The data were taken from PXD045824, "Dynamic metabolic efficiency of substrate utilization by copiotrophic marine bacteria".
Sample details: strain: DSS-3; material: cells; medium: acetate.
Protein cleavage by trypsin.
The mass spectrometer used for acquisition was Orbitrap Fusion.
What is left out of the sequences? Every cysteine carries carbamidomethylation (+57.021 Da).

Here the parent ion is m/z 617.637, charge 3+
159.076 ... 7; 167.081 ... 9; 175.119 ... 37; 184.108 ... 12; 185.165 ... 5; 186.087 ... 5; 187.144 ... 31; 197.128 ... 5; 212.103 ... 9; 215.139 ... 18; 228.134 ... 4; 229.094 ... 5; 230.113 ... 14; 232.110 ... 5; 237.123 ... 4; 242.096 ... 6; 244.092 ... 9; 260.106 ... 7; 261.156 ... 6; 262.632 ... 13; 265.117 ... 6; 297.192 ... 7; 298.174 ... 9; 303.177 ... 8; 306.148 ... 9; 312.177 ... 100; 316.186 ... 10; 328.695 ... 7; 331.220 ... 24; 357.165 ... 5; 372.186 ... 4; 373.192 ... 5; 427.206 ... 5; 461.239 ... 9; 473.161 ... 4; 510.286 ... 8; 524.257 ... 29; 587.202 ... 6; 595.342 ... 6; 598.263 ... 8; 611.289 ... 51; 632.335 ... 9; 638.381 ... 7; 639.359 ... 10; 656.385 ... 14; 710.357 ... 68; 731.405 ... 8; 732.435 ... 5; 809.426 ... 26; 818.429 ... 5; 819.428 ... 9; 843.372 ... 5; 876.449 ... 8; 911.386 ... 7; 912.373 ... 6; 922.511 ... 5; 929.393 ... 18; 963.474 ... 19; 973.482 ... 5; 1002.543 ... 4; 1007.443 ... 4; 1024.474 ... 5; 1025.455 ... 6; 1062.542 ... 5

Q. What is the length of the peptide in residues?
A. 17 residues.

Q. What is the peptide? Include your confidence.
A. AGTLNNENDLVVSPDHR
Conf.: 0.99
Lower-ranked matches: none in contention

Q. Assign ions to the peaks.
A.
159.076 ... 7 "int. GT"; 167.081 ... 9 "?"; 175.119 ... 37 "y1"; 184.108 ... 12 "?"; 185.165 ... 5 "?"; 186.087 ... 5 "?"; 187.144 ... 31 "int. TL-CO"; 197.128 ... 5 "int. TL-H2O"; 212.103 ... 9 "b3-H2O"; 215.139 ... 18 "int. TL"; 228.134 ... 4 "int. LN"; 229.094 ... 5 "int. NN"; 230.113 ... 14 "b3"; 232.110 ... 5 "?"; 237.123 ... 4 "?"; 242.096 ... 6 "?"; 244.092 ... 9 "int. NE"; 260.106 ... 7 "?"; 261.156 ... 6 "?"; 262.632 ... 13 "y4^2"; 265.117 ... 6 "?"; 297.192 ... 7 "?"; 298.174 ... 9 "?"; 303.177 ... 8 "?"; 306.148 ... 9 "y5^2"; 312.177 ... 100 "y2"; 316.186 ... 10 "?"; 328.695 ... 7 "?"; 331.220 ... 24 "?"; 357.165 ... 5 "?"; 372.186 ... 4 "?"; 373.192 ... 5 "?"; 427.206 ... 5 "y3"; 461.239 ... 9 "?"; 473.161 ... 4 "int. NEND"; 510.286 ... 8 "?"; 524.257 ... 29 "y4"; 587.202 ... 6 "?"; 595.342 ... 6 "?"; 598.263 ... 8 "?"; 611.289 ... 51 "y5"; 632.335 ... 9 "?"; 638.381 ... 7 "?"; 639.359 ... 10 "?"; 656.385 ... 14 "?"; 710.357 ... 68 "y6"; 731.405 ... 8 "?"; 732.435 ... 5 "?"; 809.426 ... 26 "y7"; 818.429 ... 5 "?"; 819.428 ... 9 "?"; 843.372 ... 5 "?"; 876.449 ... 8 "?"; 911.386 ... 7 "b9-H2O"; 912.373 ... 6 "b9-NH3"; 922.511 ... 5 "y8"; 929.393 ... 18 "b9"; 963.474 ... 19 "?"; 973.482 ... 5 "?"; 1002.543 ... 4 "?"; 1007.443 ... 4 "?"; 1024.474 ... 5 "b10-H2O"; 1025.455 ... 6 "b10-NH3"; 1062.542 ... 5 "?"

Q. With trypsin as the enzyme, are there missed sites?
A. No site was missed.

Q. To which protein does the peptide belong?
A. Hint domain-containing protein (SPO2693, Q5LQ03, Ruegeria pomeroyi), residues 203 to 219.

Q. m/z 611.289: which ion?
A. The peak at m/z 611.289 is the ion y5, which here means the last 5 residues (SPDHR), charge 1+.